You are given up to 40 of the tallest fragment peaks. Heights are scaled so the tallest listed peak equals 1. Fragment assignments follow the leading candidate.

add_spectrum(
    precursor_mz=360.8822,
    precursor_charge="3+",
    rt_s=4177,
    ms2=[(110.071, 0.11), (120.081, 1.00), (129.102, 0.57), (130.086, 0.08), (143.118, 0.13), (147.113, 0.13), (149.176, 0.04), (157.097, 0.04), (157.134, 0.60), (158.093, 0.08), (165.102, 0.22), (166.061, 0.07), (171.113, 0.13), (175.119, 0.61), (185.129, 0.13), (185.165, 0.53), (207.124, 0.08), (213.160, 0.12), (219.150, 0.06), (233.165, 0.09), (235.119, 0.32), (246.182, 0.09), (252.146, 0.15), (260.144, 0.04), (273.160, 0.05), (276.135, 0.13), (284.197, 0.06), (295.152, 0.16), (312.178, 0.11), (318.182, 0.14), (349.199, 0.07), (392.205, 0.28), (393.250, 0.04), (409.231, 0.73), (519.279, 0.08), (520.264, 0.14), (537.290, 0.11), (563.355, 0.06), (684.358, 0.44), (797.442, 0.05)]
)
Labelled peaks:
- y1, 175.12
- y2, 312.18
- y3, 409.23
- y4, 537.29
- y5, 684.36
- y6, 797.44
- b2, 213.16
- b3, 284.20
- y1-NH3, 158.09
- y2-NH3, 295.15
- y3-NH3, 392.21
- y4-H2O, 519.28
- y4-NH3, 520.26
- a2, 185.17
- internal VA-CO, 143.12
- internal AI-CO, 157.13
- internal VA, 171.11
- internal AI, 185.13
- internal PH-CO, 207.12
- internal PH, 235.12
- internal FQ, 276.14
- immonium H, 110.07
- immonium F, 120.08
Putative peptide: LVAIFQPHR
Certainty: 0.99
Not ruled out: none found
Formula: C51H81N15O11 | Monoisotopic mass: 1079.6240 Da | Mass error: +0.7 ppm | Share of listed intensity explained: 76% | Bond coverage: 7 of 8 | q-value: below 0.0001 | Source protein: UDP-N-acetylmuramate--L-alanine ligase (murC, Q8RDQ2)

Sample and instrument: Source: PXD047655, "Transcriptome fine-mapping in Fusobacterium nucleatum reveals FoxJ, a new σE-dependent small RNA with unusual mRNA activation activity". The sample is from Fusobacterium nucleatum subsp. nucleatum ATCC 23726. Experimental condition: strain: ATCC 23726; material: cells; genome: NZ_CP028109.1. Enzymatic digestion was performed using trypsin. These are HCD spectra acquired on Orbitrap Fusion.